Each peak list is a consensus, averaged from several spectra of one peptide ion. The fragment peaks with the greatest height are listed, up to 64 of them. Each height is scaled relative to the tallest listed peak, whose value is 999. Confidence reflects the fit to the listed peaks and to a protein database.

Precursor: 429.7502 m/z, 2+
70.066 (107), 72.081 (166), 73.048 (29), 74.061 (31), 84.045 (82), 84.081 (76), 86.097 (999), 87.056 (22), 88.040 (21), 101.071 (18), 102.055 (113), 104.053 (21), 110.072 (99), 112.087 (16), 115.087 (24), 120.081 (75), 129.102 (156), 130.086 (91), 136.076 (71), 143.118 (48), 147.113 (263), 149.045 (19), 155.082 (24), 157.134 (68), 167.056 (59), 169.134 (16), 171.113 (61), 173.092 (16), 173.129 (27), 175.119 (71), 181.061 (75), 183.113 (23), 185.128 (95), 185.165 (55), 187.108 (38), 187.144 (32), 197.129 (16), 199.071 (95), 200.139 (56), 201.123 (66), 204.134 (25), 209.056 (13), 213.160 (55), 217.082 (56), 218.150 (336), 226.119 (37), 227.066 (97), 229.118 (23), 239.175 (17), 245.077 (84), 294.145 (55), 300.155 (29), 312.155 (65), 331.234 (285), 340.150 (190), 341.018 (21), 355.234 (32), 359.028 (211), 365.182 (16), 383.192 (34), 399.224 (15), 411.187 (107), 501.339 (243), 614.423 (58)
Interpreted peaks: 72.081 -> imm(V) | 84.045 -> imm(E-H2O) | 84.081 -> imm(K-NH3) | 86.097 -> imm(L/I) | 88.040 -> imm(D) | 102.055 -> a1+ | 129.102 -> y1-H2O+ | 130.086 -> y1-NH3+ | 143.118 -> internal AV-CO | 147.113 -> y1+ | 157.134 -> internal LA-CO | 171.113 -> internal AV | 185.128 -> internal LA | 185.165 -> internal VL-CO | 200.139 -> y2-H2O+ | 201.123 -> y2-NH3+ | 213.160 -> internal VL | 217.082 -> a2+ | 218.150 -> y2+ | 227.066 -> b2-H2O+ | 229.118 -> internal DL | 245.077 -> b2+ | 300.155 -> internal DLA | 331.234 -> y3+ | 340.150 -> b3-H2O+ | 355.234 -> internal AVLA | 399.224 -> internal DLAV | 411.187 -> b4-H2O+ | 501.339 -> y5+ | 614.423 -> y6+
First choice: EDLAVLAK - confident
PTMs: none
Share of listed intensity explained: 73%
Backbone bonds with an ion: 5 of 7
Taxon: Escherichia coli
Order not fixed by the main ion series: E1-D2, A4-V5

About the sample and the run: Source organism: Escherichia coli. Which fragmentation method? HCD.